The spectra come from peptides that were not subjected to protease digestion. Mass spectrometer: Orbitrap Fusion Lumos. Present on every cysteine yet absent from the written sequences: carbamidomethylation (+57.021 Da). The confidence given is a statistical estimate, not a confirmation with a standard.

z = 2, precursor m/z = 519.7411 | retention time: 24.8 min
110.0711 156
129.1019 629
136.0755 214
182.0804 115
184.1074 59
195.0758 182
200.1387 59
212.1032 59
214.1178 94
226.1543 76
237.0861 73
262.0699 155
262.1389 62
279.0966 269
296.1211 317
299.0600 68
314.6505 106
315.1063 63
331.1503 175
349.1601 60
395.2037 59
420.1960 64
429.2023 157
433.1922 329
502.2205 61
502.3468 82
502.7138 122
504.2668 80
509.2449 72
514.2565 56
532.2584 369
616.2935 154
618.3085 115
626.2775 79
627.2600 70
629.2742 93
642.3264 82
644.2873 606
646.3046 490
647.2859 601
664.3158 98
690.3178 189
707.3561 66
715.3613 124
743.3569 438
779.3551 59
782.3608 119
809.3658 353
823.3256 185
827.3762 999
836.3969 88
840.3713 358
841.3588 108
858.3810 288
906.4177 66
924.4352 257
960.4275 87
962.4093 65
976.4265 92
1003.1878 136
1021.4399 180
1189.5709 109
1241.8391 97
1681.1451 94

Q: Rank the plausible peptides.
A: NPHTGHVNY
Posterior probability: 99%

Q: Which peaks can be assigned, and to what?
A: imm(H) = 110.0711; imm(Y) = 136.0755; y1 = 182.0804; a2 = 184.1074; b2-NH3 = 195.0758; b2 = 212.1032; internal-VN = 214.1178; y2-NH3 = 279.0966; y2 = 296.1211; b3-H2O = 331.1503; b3 = 349.1601; internal-TGHV = 395.2037; b8-H2O^2 = 420.1960; b8^2 = 429.2023; internal-HTGH = 433.1922; a6 = 616.2935; b6-H2O = 626.2775; b6-NH3 = 627.2600; b6 = 644.2873; y6 = 690.3178; a7 = 715.3613; b7 = 743.3569; y7-H2O = 809.3658; y7 = 827.3762; b8-NH3 = 840.3713; y8-H2O = 906.4177; y8 = 924.4352

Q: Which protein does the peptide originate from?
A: Dolichyl-diphosphooligosaccharide--protein glycosyltransferase subunit MAGT1 (MAGT1, Q9H0U3, Homo sapiens), residues 248 to 256.

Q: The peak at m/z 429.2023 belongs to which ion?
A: m/z 429.2023 represents b8^2, namely the first 8 residues (NPHTGHVN), charge 2+.

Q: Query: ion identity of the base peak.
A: m/z 827.3762 is labelled y7, which refers to the last 7 residues (HTGHVNY), charge 1+.